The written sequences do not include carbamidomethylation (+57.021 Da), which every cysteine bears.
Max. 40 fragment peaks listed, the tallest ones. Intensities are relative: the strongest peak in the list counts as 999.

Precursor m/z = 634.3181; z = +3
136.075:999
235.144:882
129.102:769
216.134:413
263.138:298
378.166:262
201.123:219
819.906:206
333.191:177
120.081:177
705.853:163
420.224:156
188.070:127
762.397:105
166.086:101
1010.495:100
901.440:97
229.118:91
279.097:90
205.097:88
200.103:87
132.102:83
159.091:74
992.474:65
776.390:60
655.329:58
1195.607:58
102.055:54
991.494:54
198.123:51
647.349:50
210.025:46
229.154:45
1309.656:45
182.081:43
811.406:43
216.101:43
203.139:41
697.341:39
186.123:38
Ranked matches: {"VYDITNGKSFENISKW": "secure, 99%"}
Modifications: none | Monoisotopic mass: 1899.9367 Da | Error: -2.2 ppm | Share of listed intensity explained: 78% | Backbone bonds with an ion: 12 of 15 | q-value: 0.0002 | From protein: Ras-related protein Rab-10 (RAB10, P61026) | Taxon: Homo sapiens | Neutral mass: 1899.932 Da | Order not fixed by the main ion series: G7-K8, S9-F10, N12-I13
Explained peaks:
mz,ion
205.097,y1
333.191,y2
420.224,y3
647.349,y5
776.390,y6
1010.495,y8
1195.607,y10
1309.656,y11
655.329,y11++
705.853,y12++
762.397,y13++
819.906,y14++
901.440,y15++
263.138,b2
378.166,b3
992.474,y8-H2O
697.341,y12-NH3++
235.144,a2
186.123,int. GK
198.123,int. KS-H2O
201.123,int. IS
216.134,int. KS
229.118,int. DI
279.097,int. YD
102.055,E immonium
120.081,F immonium
136.075,Y immonium
159.091,W immonium

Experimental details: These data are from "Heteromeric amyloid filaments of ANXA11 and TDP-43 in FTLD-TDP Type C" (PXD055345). Species of origin: Homo sapiens. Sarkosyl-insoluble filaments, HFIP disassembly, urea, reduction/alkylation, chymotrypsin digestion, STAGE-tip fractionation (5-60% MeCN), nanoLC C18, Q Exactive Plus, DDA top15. Sample details: material: prefrontal cortex, sarkosyl-insoluble filament extract; clinical group: FTLD-TDP type C; extract: sarkosyl-insoluble, chymotrypsin digest; fraction: 2. Digestion was done with chymotrypsin. The measurements used Q Exactive Plus as the mass spectrometer and HCD for fragmentation.